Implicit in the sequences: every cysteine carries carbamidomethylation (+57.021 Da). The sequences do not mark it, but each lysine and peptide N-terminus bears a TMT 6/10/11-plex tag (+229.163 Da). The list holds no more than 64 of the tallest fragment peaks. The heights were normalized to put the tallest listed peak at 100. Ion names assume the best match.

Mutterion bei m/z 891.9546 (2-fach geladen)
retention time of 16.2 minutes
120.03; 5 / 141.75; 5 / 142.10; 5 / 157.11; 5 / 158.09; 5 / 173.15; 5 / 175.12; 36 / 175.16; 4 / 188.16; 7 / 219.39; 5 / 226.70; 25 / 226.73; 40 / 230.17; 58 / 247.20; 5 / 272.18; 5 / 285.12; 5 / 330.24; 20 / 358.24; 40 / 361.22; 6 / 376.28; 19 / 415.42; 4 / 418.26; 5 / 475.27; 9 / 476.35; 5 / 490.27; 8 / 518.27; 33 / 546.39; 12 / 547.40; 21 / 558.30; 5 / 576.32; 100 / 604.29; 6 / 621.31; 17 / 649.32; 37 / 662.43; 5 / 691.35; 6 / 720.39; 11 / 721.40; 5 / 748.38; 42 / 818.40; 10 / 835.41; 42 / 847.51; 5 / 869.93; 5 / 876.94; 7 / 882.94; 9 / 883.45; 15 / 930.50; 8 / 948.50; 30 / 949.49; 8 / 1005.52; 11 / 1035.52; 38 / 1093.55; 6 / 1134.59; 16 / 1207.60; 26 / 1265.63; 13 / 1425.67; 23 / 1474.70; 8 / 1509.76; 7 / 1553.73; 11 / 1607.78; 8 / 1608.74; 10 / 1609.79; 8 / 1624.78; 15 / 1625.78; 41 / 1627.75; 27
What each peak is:
y1: 175.12
y3: 361.22
y4: 418.26
y5: 475.27
y6: 576.32
y7: 691.35
y11: 1035.52
y12: 1134.59
y13: 1265.63
y14: 1425.67
b1: 358.24
b2: 518.27
b3: 649.32
b4: 748.38
b5: 835.41
b6: 948.50
b7: 1005.52
b9: 1207.60
y1-H2O: 157.11
y1-NH3: 158.09
y6-H2O: 558.30
b5-NH3: 818.40
b6-H2O: 930.50
a1: 330.24
a2: 490.27
a3: 621.31
a4: 720.39
prec-H2O++: 882.94
prec-NH3++: 883.45
intact tag: 230.17
a4 iso1: 721.40
b6 iso1: 949.49
Leading candidate: QCMVSLGSDTGGSVR, firm, 99%
Modified residues: only the fixed ones | Monoisotopic mass: 1781.8603 Da | Bonds covered: 13 of 14 | Precursor neutral mass: 1781.895 Da

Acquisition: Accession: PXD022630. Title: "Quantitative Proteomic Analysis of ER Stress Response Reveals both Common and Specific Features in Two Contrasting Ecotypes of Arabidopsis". The material is from Arabidopsis thaliana. Experimental condition: material: whole seedlings. The proteins had been digested by trypsin. Recorded with HCD fragmentation (instrument: Q Exactive).